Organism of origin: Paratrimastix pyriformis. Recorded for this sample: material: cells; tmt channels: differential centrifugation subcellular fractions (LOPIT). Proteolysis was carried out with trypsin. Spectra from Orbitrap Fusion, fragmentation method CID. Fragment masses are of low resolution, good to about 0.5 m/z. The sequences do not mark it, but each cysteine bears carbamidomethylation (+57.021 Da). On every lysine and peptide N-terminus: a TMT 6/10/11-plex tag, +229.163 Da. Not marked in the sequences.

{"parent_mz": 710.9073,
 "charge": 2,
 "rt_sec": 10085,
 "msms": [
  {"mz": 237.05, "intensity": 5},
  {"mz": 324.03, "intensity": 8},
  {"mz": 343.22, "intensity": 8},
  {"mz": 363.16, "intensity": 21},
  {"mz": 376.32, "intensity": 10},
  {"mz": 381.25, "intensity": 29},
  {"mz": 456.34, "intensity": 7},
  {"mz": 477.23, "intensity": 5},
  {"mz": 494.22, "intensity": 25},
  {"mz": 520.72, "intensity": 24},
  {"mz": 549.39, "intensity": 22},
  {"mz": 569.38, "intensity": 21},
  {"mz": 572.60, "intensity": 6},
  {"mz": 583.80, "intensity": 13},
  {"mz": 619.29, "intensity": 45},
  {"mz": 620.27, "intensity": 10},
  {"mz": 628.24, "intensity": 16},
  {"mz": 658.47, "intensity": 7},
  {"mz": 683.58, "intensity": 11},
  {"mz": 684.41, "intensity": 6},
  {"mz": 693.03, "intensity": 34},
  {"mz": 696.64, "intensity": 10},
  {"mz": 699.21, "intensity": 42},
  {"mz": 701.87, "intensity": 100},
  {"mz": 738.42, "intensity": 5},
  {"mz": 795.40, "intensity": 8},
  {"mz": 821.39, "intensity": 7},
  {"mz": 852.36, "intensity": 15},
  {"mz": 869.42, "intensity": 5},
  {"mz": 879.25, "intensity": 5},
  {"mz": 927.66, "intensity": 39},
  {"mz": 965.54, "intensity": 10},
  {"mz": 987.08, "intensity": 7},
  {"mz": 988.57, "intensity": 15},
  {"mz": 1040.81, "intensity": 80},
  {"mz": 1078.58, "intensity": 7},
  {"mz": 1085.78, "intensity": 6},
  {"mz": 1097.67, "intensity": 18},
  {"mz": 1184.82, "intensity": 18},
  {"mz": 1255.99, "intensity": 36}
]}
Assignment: LLLGGPFLGSAM(ox)
Confidence: near certain, 99%
Error: +0.1 ppm
Cleavages seen: 10 of 11
Source protein: Uncharacterized protein (PAPYR_10654, A0ABQ8U5H4)
Position in protein: 340-351
Precursor neutral mass: 1419.800 Da
Order taken from the database: P6-F7
Matched peaks: 237.05 [y2 +AM(ox)], 324.03 [y3 +S], 381.25 [y4 +G], 494.22 [y5 +L], 738.42 [y7 +PF], 795.40 [y8 +G], 852.36 [y9 +G], 965.54 [y10 +L], 1078.58 [y11 +L], 343.22 [b1 +L], 456.34 [b2 +L], 569.38 [b3 +L], 683.58 [b5 +GG], 927.66 [b7 +PF], 1040.81 [b8 +L], 1097.67 [b9 +G], 1184.82 [b10 +S], 1255.99 [b11 +A], 363.16 [y4-H2O], 477.23 [y5-NH3], 701.87 [prec-H2O²⁺], 684.41 [b5 13C]